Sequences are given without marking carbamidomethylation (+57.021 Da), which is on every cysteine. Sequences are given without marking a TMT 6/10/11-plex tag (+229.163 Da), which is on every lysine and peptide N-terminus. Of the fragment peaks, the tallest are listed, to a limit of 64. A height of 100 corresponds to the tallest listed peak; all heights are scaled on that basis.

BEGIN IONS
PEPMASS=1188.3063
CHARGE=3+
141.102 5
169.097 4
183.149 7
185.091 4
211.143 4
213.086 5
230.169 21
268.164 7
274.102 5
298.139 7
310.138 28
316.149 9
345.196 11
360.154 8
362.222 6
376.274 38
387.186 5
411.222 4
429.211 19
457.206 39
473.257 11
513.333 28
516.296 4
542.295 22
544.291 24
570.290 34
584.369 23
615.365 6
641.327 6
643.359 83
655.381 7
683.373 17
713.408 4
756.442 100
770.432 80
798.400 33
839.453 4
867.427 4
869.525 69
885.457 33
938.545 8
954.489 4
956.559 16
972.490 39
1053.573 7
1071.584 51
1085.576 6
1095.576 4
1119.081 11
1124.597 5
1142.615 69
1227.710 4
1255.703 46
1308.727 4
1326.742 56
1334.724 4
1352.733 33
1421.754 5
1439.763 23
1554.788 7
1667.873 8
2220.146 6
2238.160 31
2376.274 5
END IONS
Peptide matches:
#1 DQAVILSDAIAPPDFILDSPIGLSN(deam)GEAHK, probability 98%
Formula: C154[13C]8H258N36[15N]2O51 | Explained intensity: 88% | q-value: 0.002 | Protein match: Acyl-coenzyme A oxidase (NEMVEDRAFT_v1g237514, A7STV6) | Residues: 635-664 | Measured neutral mass: 3561.897 Da | Residues the ladder does not order: P12-I16, P20-G22
Matched peaks: 376.274 (y1) | 513.333 (y2) | 584.369 (y3) | 713.408 (y4) | 770.432 (y5) | 885.457 (y6) | 972.490 (y7) | 1085.576 (y8) | 1352.733 (y11) | 1439.763 (y12) | 1554.788 (y13) | 1667.873 (y14) | 1119.081 (y19^2+) | 345.196 (b1) | 473.257 (b2) | 544.291 (b3) | 643.359 (b4) | 756.442 (b5) | 869.525 (b6) | 956.559 (b7) | 1071.584 (b8) | 1142.615 (b9) | 1255.703 (b10) | 1326.742 (b11) | 954.489 (y7-H2O) | 1334.724 (y11-H2O) | 1421.754 (y12-H2O) | 2220.146 (y19-NH3) | 938.545 (b7-H2O) | 1053.573 (b8-H2O) | 1308.727 (b11-H2O) | 516.296 (a3) | 615.365 (a4) | 1227.710 (a10) | 141.102 (internal-AP-CO) | 169.097 (internal-AP) | 183.149 (internal-PI-CO) | 185.091 (internal-SP) | 211.143 (internal-PI) | 213.086 (internal-PD) | 268.164 (internal-PIG) | 274.102 (internal-SDA) | 298.139 (internal-LSD-H2O) | 310.138 (internal-PPD) | 316.149 (internal-LSD) | 360.154 (internal-PDF) | 387.186 (internal-LSDA) | 457.206 (internal-PPDF) | 570.290 (internal-PPDFI) | 683.373 (internal-PPDFIL) | 230.169 (whole tag)

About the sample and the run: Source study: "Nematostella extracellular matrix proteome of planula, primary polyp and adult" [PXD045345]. Derived from Nematostella vectensis. Conditions of this sample: material: decellularized mesoglea (extracellular matrix). Digestion protease: trypsin. The measurements were made on Q Exactive.